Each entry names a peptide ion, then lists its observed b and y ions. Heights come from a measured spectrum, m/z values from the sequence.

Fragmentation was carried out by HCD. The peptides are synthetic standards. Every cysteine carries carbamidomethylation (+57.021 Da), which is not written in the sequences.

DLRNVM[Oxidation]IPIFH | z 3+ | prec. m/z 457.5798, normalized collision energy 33
156.077 100 y1
229.118 4 b2
250.135 2 b4++
257.145 47 y4++
299.669 22 b5++
303.145 99 y2
373.187 18 b6++
385.219 5 b3
416.229 12 y3
499.262 26 b4
513.282 74 y4
571.811 3 y9++
598.331 55 b5
626.366 7 y5
745.366 37 b6
773.401 1 y6
858.450 3 b7

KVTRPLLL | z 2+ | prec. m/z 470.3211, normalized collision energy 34
132.102 33 y1
228.171 10 b2
245.186 16 y2
348.232 19 b6++
404.774 27 b7++
455.323 6 y4
485.319 9 b4
582.372 3 b5
611.424 6 y5
695.456 16 b6
712.472 100 y6
808.540 11 b7
811.540 79 y7

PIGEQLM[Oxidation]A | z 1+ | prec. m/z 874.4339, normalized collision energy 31
211.144 21 b2
237.090 35 y2
268.166 22 b3
350.174 28 y3
397.208 80 b4
478.233 13 y4
525.267 100 b5
638.351 90 b6
664.297 8 y6
777.381 6 y7
785.386 21 b7

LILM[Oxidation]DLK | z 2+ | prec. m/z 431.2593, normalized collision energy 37
147.113 45 y1
227.175 34 b2
260.197 100 y2
340.259 2 b3
375.224 45 y3
522.259 26 y4
635.343 52 y5
748.427 8 y6

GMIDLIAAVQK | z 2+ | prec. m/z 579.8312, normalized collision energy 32
147.113 14 y1
189.069 72 b2
275.171 34 y2
302.153 15 b3
315.203 2 y6++
371.745 1 y7++
374.240 29 y3
417.180 34 b4
445.277 42 y4
516.314 100 y5
530.264 16 b5
629.398 85 y6
643.348 2 b6
714.385 2 b7
742.482 47 y7
785.423 2 b8
857.509 95 y8
970.593 27 y9

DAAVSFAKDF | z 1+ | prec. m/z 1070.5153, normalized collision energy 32
187.071 32 b2
258.108 100 b3
357.177 34 b4
409.208 59 y3
444.209 29 b5
480.245 39 y4
591.277 9 b6
627.314 19 y5
662.314 10 b7
714.346 29 y6
813.414 7 y7
905.436 35 b9

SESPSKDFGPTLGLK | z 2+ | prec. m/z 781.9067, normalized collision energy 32
147.113 30 y1
217.082 55 b2
260.197 12 y2
304.114 22 b3
317.218 42 y3
401.167 3 b4
430.302 15 y4
488.199 3 b5
538.311 15 y10++
567.259 4 b11++
581.827 16 y11++
616.294 2 b6
628.403 15 y6
630.353 100 y12++
652.312 3 b13++
673.869 97 y13++
685.424 34 y7
731.321 13 b7
738.391 5 y14++
832.493 41 y8
878.389 6 b8
935.411 4 b9
947.520 54 y9
1075.615 18 y10
1133.511 4 b11
1162.647 24 y11
1246.595 4 b12
1259.699 26 y12
1303.616 7 b13
1346.731 9 y13
1416.701 3 b14

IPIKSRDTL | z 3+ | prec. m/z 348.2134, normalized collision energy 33
132.102 3 y1
211.144 9 b2
233.150 1 y2
360.206 6 y6++
416.748 4 y7++
465.274 9 y8++
504.278 3 y4
591.310 32 y5
719.405 100 y6
832.489 37 y7

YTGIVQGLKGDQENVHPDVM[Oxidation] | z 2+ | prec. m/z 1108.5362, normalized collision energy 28
166.053 2 y1
265.118 9 b2
322.140 5 b3
380.149 2 y3
435.224 11 b4
477.201 100 y4
534.292 7 b5
614.260 20 y5
662.351 7 b6
713.329 3 y6
719.372 3 b7
752.376 2 b14++
777.865 3 y14++
801.910 2 b15++
827.372 5 y7
832.456 8 b8
841.894 8 y15++
870.439 28 b16++
891.428 13 y16++
918.966 2 b17++
956.414 2 y8
960.551 6 b9
976.479 49 y18++
1026.013 35 b19++
1027.005 4 y19++
1084.473 6 y9
1132.600 9 b11
1199.500 2 y10
1256.521 18 y11
1260.658 2 b12
1384.616 9 y12
1389.701 4 b13
1497.700 2 y13
1503.744 2 b14
1554.722 9 y14
1602.812 10 b15
1682.780 3 y15
1739.871 29 b16
1781.849 2 y16

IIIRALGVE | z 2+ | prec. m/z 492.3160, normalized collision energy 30
148.060 71 y1
227.175 18 b2
247.129 7 y2
304.150 2 y3
369.255 3 b7++
496.361 4 b4
567.398 5 b5
644.373 10 y6
680.482 19 b6
737.503 63 b7
757.457 100 y7
836.572 45 b8
870.541 21 y8

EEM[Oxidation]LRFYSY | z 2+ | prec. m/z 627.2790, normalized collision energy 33
182.081 100 y1
259.092 9 b2
269.113 76 y2
406.128 8 b3
432.177 2 y3
675.313 16 b5
735.346 32 y5
822.381 16 b6
848.430 32 y6
985.445 21 b7
995.466 21 y7
1072.477 12 b8
1124.508 2 y8

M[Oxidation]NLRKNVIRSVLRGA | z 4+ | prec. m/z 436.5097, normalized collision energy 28
147.076 1 y2
262.086 3 b2
303.178 2 y3
324.210 1 y9+++
379.735 8 y7++
387.208 2 b6++
404.923 2 y11+++
410.236 2 b10+++
416.262 100 y4
436.277 39 y8++
456.956 18 y12+++
485.811 31 y9++
494.651 52 y13+++
532.665 69 y14+++
542.833 24 y10++
602.362 3 y6
606.880 5 y11++